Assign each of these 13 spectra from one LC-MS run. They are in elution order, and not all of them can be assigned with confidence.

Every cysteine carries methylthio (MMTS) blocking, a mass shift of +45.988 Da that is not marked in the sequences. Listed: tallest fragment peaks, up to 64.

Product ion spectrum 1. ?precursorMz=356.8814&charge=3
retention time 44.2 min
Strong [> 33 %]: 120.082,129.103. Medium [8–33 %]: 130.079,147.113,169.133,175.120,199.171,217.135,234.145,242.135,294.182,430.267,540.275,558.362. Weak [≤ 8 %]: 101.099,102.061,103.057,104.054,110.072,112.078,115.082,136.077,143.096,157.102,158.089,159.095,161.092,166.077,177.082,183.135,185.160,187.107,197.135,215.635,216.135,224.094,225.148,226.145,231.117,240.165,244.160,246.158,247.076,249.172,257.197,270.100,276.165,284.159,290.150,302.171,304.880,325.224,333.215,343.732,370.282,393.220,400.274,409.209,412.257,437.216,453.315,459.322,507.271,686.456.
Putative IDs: unassigned

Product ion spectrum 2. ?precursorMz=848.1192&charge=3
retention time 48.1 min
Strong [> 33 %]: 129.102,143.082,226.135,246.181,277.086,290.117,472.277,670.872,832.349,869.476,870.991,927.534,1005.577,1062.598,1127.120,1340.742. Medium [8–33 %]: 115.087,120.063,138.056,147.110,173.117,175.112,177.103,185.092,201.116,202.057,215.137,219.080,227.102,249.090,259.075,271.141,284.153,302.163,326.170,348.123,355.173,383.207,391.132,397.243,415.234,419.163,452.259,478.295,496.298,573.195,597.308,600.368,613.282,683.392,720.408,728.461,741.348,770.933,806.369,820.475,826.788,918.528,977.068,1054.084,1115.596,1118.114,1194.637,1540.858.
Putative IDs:
#1 AAM(ox)ENGVLTVTVPKEEEKKPEVK, confident, 99%
Order not shown by the fragments: T9-V10, P13-K14, P20-E21
Explained peaks: 115.087: a2, 129.102: y1-H2O, 143.082: b2, 147.110: y1, 215.137: int(LT), 219.080: int(AM(ox)), 227.102: int(PE), 246.181: y2, 249.090: int(M(ox)E-CO), 259.075: int(M(ox)E-H2O), 271.141: int(NGV), 277.086: int(M(ox)E), 290.117: b3, 326.170: int(PEV), 348.123: int(AM(ox)E), 397.243: int(VTVP), 419.163: b4, 472.277: y4, 573.195: b6-NH3, 600.368: y5, 613.282: int(PKEEE), 670.872: y11++, 720.408: y12++, 728.461: y6, 770.933: y13++, 826.788: prec-CH4SO+++, 870.991: y15++, 918.528: y16-H2O++, 927.534: y16++, 977.068: y17++, 1005.577: y18++, 1054.084: y19-NH3++, 1062.598: y19++, 1115.596: y9, 1118.114: y20-H2O++, 1127.120: y20++, 1340.742: y11, 1540.858: y13

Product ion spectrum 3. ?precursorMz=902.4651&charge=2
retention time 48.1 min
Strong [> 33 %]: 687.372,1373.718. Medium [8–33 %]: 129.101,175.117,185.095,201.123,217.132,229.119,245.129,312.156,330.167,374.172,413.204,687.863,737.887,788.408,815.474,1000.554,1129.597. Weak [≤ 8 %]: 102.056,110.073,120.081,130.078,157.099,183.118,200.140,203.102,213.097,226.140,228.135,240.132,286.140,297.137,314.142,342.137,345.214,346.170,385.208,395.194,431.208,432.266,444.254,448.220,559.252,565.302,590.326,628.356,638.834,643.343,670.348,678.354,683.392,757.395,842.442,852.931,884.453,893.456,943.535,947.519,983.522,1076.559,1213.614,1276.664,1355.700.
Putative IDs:
#1 VETTPFEGQKPGTSGLR, confident, 99%
Order not shown by the fragments: G12-L16
Explained peaks: 102.056: Imm-E, 120.081: Imm-F, 175.117: y1, 201.123: a2, 203.102: int(TT), 217.132: int(PF-CO), 229.119: b2, 245.129: int(PF), 312.156: b3-H2O, 330.167: b3, 374.172: int(PFE), 413.204: b4-H2O, 559.252: int(PFEGQ), 565.302: y11++, 590.326: y6, 638.834: y12++, 670.348: y7-NH3, 678.354: y13-H2O++, 687.372: y7, 737.887: y14++, 788.408: y15++, 815.474: y8, 852.931: y16++, 893.456: prec-H2O++, 943.535: y9, 983.522: y10-NH3, 1000.554: y10, 1129.597: y11, 1276.664: y12, 1355.700: y13-H2O, 1373.718: y13

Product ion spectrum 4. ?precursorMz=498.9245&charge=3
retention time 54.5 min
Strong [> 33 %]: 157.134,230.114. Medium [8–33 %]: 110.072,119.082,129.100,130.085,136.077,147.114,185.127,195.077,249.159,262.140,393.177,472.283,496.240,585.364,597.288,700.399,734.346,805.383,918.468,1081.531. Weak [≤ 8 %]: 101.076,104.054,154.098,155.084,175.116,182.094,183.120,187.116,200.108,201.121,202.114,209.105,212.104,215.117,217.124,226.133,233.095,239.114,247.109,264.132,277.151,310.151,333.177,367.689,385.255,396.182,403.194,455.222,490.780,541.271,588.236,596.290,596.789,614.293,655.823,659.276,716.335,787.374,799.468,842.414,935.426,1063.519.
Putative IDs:
#1 AITQYIAHTYADK, confident, 99%
Order not shown by the fragments: A1-I2, T3-Q4
Explained peaks: 110.072: Imm-H, 130.085: y1-NH3, 136.077: Imm-Y, 147.114: y1, 157.134: a2, 185.127: b2, 209.105: int(AH), 212.104: int(TQ-H2O), 230.114: int(TQ), 239.114: int(HT), 262.140: y2, 310.151: int(AHT), 333.177: y3, 393.177: int(TQY), 403.194: y7++, 496.240: y4, 541.271: y9++, 596.290: y10-H2O++, 596.789: y10-NH3++, 597.288: y5, 655.823: y11++, 716.335: y6-H2O, 734.346: y6, 787.374: y7-H2O, 805.383: y7, 918.468: y8, 1063.519: y9-H2O, 1081.531: y9

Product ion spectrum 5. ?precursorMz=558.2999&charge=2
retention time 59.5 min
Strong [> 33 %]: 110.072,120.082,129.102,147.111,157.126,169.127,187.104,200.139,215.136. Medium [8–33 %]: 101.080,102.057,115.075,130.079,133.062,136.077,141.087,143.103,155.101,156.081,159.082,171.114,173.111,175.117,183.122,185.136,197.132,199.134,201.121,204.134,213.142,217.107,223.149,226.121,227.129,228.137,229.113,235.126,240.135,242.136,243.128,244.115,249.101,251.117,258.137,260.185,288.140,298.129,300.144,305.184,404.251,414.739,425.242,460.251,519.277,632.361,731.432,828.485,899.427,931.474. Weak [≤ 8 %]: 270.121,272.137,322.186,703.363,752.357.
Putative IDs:
#1 AIDLVDEAAAK, possible, 40%
Explained peaks: 129.102: y1-H2O, 147.111: y1, 200.139: y2-H2O, 201.121: y2-NH3, 703.363: y7, 931.474: y9

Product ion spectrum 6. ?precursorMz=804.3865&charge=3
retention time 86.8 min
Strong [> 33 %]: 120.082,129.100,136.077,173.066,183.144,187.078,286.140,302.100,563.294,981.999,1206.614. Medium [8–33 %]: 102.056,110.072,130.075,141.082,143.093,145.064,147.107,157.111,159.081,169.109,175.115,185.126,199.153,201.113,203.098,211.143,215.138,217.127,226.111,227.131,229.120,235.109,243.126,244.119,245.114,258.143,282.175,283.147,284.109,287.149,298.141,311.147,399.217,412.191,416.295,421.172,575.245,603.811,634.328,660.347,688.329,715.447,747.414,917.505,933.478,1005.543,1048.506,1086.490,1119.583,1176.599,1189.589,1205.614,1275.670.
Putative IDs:
#1 GEDFPAENYIVKDGELAPQYR, probable, 90%
Order not shown by the fragments: G1-D3, P5-I10, G14-E15, P18-R21
Explained peaks: 102.056: Imm-E, 120.082: Imm-F, 136.077: Imm-Y, 298.141: int(PAE), 302.100: b3, 563.294: y4, 575.245: int(PAENY), 634.328: y5, 688.329: int(PAENYI), 747.414: y6, 933.478: y8, 981.999: y17++, 1048.506: y9, 1176.599: y10, 1275.670: y11

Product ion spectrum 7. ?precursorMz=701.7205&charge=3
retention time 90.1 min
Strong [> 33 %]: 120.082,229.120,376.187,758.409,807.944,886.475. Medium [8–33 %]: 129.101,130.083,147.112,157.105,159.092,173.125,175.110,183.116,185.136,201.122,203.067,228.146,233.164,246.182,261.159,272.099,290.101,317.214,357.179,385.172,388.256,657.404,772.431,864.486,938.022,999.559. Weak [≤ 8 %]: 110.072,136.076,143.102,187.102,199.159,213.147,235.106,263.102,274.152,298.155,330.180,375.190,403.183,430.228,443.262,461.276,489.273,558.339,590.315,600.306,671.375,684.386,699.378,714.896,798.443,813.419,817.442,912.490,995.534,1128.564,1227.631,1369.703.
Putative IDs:
#1 LDFLVSSRPTAVNLSDAAVK, confident, 99%
Order not shown by the fragments: R8-V12, N13-L14, S15-D16
Explained peaks: 120.082: Imm-F, 129.101: y1-H2O, 147.112: y1, 201.122: a2, 203.067: int(SD), 229.120: b2, 233.164: int(FL-CO), 235.106: int(DF-CO), 246.182: y2, 261.159: int(FL), 263.102: int(DF), 357.179: int(DAAV), 376.187: b3, 388.256: y4, 461.276: a4, 489.273: b4, 590.315: y6, 671.375: y13++, 714.896: y14++, 758.409: y15++, 807.944: y16++, 817.442: y8, 864.486: y17++, 938.022: y18++, 995.534: y19++

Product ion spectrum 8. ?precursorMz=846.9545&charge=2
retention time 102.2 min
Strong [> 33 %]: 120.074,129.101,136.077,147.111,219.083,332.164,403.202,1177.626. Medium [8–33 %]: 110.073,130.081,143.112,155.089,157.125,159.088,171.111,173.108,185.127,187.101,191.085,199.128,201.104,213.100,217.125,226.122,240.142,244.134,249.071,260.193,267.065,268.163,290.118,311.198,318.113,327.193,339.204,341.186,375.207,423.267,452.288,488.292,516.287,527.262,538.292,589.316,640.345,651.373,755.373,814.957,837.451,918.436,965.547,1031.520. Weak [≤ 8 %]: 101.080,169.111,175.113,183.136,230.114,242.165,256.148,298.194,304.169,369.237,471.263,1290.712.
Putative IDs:
#1 LAM(ox)AIPDKWIDYLK, confident, 99%
Order not shown by the fragments: L1-A2, P6-D7, D11-L13
Explained peaks: 129.101: y1-H2O, 136.077: Imm-Y, 147.111: y1, 185.127: b2, 290.118: int(AM(ox)A), 304.169: a3, 332.164: b3, 339.204: b4-CH4SO, 375.207: a4, 403.202: b4, 452.288: b5-CH4SO, 488.292: a5, 516.287: b5, 527.262: int(PDKW), 538.292: y4, 589.316: y9++, 640.345: int(PDKWI), 651.373: y5, 755.373: int(PDKWID), 814.957: prec-CH4SO++, 837.451: y6, 965.547: y7, 1177.626: y9, 1290.712: y10

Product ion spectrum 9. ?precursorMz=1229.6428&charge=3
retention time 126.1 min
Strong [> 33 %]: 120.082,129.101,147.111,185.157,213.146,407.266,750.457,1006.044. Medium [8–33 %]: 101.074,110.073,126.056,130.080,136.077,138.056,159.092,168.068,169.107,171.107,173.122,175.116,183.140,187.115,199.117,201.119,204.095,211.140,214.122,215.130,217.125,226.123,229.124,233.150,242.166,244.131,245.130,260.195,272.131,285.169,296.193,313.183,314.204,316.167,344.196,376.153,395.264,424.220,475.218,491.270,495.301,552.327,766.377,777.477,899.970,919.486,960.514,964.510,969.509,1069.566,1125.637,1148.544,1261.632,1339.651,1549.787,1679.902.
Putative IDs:
#1 RQPLGPKPGFMVGGATLETVTPIPYDVVNDLKGGY, probable, 90%
Order not shown by the fragments: R1-Q2, P3-L4, P6-K7, P8-T19, V20-T21, P22-I23, P24-D26, N29-L31, K32-Y35
Explained peaks: 120.082: Imm-F, 136.077: Imm-Y, 285.169: b2, 424.220: y4, 495.301: b4, 552.327: b5, 766.377: y7, 777.477: b7, 960.514: b19-H2O++, 964.510: y9, 969.509: b19++, 1069.566: b21++, 1339.651: y12, 1549.787: y14

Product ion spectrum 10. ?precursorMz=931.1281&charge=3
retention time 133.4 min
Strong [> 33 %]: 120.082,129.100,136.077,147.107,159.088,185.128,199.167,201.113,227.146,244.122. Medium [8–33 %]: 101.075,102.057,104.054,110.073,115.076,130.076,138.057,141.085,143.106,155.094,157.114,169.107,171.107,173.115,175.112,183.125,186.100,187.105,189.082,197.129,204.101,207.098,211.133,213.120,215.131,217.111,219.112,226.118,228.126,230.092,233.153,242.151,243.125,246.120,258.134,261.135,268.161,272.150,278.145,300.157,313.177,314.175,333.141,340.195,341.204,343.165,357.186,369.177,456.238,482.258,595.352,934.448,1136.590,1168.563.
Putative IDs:
#1 ILNDPELMAAFKDPDVM(ox)AALQDVMK, unlikely, 15%
#2 ILNDPELMAAFKDPDVMAALQDVM(ox)K, unlikely, 5%
#3 ILNDPELM(ox)AAFKDPDVMAALQDVMK, unlikely, 5%
Explained peaks (best match): 104.054: Imm-M, 120.082: Imm-F, 456.238: b4, 1168.563: y21++

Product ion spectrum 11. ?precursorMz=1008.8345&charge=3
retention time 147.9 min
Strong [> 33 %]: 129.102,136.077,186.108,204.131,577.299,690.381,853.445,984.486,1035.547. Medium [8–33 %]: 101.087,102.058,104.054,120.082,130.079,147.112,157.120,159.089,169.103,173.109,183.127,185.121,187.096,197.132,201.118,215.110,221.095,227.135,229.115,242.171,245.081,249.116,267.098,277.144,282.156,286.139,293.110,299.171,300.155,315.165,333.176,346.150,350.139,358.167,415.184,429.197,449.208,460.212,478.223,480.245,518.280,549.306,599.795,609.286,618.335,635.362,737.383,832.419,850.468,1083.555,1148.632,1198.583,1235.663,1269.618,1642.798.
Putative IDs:
#1 KGYEVLYMVDAIDEYSIGQLKEFEGK, confident, 99%
Order not shown by the fragments: K1-V5, D13-Y15, G18-Q19, E24-G25
Explained peaks: 104.054: Imm-M, 120.082: Imm-F, 129.102: y1-H2O, 136.077: Imm-Y, 147.112: y1, 286.139: int(VDA), 299.171: int(IGQ), 300.155: int(DAI), 315.165: y3-H2O, 333.176: y3, 415.184: int(DAID), 429.197: int(AIDE), 480.245: y4, 518.280: y9++, 549.306: a5, 577.299: b5, 599.795: b10++, 609.286: y5, 618.335: y11++, 690.381: b6, 737.383: y6, 850.468: y7, 853.445: b7, 984.486: b8, 1035.547: y9, 1083.555: b9, 1148.632: y10, 1198.583: b10, 1235.663: y11, 1269.618: b11, 1642.798: y14

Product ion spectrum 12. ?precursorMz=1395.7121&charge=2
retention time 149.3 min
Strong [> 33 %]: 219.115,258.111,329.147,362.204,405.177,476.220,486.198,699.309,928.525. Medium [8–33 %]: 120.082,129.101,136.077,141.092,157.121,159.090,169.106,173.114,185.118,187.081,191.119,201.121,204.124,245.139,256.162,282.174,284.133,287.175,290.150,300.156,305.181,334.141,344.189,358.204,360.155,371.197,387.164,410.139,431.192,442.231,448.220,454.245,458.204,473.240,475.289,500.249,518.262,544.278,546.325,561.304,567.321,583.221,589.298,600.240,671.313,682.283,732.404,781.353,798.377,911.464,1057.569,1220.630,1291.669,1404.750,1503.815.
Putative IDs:
#1 AFADAIPSWDNVVIAYEPVWAIGTGK, confident, 99%
Order not shown by the fragments: A1-F2, A5-I6, P7-V12, P18-V19, T24-K26
Explained peaks: 120.082: Imm-F, 129.101: y1-H2O, 136.077: Imm-Y, 159.090: Imm-W, 191.119: a2, 219.115: b2, 258.111: int(ADA), 287.175: y3-H2O, 290.150: b3, 300.156: int(DAI), 305.181: y3, 329.147: int(DNV), 334.141: int(FAD), 362.204: y4, 387.164: b4-H2O, 405.177: b4, 454.245: int(PVWA), 458.204: b5-H2O, 475.289: y5, 486.198: int(PSWD), 546.325: y6, 561.304: a6, 589.298: b6, 600.240: int(PSWDN), 699.309: int(PSWDNV), 732.404: y7, 928.525: y9, 1057.569: y10, 1220.630: y11, 1291.669: y12, 1404.750: y13, 1503.815: y14

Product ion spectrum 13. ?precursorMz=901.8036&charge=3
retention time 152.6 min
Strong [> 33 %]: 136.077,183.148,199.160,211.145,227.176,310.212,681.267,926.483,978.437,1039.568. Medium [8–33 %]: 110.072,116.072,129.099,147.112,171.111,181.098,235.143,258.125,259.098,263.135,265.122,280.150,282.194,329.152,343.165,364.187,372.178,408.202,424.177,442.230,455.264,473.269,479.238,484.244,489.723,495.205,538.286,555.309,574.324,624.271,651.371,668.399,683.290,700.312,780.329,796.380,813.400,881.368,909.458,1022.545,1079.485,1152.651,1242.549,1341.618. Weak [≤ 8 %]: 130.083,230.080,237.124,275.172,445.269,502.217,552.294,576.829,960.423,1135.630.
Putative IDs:
#1 LLIDNVEELLPIVYTPTVGEACQK, confident, 99%
Order not shown by the fragments: I3-V6, P11-I12, P16-V18, G19-E20, A21-C22
Explained peaks: 136.077: Imm-Y, 147.112: y1, 183.148: int(LP-CO), 211.145: int(LP), 227.176: b2, 275.172: y2, 310.212: int(PIV), 364.187: int(VYT), 372.178: int(EEL), 442.230: int(IDNV), 489.723: y9++, 495.205: y4, 574.324: int(PIVYT), 651.371: b6-NH3, 668.399: b6, 681.267: y6, 909.458: b8-NH3, 926.483: b8, 960.423: y9-H2O, 978.437: y9, 1022.545: b9-NH3, 1039.568: b9, 1079.485: y10, 1135.630: b10-NH3, 1152.651: b10, 1242.549: y11, 1341.618: y12

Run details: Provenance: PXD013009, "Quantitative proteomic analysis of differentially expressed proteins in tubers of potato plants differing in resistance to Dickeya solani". Derived from Solanum tuberosum. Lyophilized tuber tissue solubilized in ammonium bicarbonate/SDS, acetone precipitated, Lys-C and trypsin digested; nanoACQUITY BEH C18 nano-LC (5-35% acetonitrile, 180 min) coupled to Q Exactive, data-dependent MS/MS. The sample: material: tuber tissue. The peptides result from digestion with trypsin. Spectra were acquired on Q Exactive.